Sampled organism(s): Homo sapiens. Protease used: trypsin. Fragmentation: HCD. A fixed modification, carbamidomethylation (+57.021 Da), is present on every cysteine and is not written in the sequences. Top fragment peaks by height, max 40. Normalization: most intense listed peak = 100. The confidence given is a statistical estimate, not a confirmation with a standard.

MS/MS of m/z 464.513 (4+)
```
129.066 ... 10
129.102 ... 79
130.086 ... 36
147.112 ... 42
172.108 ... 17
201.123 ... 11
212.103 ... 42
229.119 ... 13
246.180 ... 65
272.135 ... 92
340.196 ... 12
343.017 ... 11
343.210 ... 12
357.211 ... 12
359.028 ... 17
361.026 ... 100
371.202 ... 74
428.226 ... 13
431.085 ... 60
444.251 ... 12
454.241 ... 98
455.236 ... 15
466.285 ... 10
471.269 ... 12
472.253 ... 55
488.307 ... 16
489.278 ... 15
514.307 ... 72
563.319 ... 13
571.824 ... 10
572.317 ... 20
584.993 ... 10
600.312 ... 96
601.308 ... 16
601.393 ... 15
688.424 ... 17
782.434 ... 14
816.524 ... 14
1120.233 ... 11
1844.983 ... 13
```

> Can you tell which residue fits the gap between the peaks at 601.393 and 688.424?
The distance between the peaks is 87.031, which fits the residue mass of serine (S), 87.032.

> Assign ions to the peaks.
147.112: y(1) +K, 246.180: y(2) +V, 488.307: y(4) +LE, 601.393: y(5) +L, 688.424: y(6) +S, 816.524: y(7) +K, 514.307: y(9)(2+) +PN, 343.210: y(9)(3+), 571.824: y(10)(2+) +D, 272.135: b(2) +RD, 371.202: b(3) +V, 472.253: b(4) +T, 600.312: b(5) +Q, 129.102: y(1)-H2O, 130.086: y(1)-NH3, 357.211: y(3)-H2O, 563.319: y(10)-NH3(2+), 454.241: b(4)-H2O, 572.317: a(5), 201.123: VT internal, 212.103: PN internal, 229.119: LD internal, 340.196: PNK internal

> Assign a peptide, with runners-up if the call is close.
RDVTQLDPNKSLLEVK
Match probability: 99%

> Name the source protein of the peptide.
FAS-associated factor 1 (FAF1, Q9UNN5), residues 622 to 637.

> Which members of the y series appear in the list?
y1, y2, y4, y5, y6, y7, y9 and y10.